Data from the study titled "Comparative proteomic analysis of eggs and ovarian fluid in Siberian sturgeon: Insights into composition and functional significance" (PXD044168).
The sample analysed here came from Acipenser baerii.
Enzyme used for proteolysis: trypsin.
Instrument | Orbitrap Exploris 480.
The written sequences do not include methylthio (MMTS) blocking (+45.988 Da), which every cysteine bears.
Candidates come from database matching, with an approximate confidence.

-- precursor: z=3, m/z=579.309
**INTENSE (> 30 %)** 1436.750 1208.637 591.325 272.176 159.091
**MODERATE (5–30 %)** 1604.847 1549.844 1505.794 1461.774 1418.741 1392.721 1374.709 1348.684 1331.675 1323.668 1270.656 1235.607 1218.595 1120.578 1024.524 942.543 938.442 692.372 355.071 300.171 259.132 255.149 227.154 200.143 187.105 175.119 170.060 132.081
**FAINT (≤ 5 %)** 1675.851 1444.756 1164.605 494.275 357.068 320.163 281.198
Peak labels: nothing assigned
First choice: no confident match
Precursor neutral mass: 1734.905 Da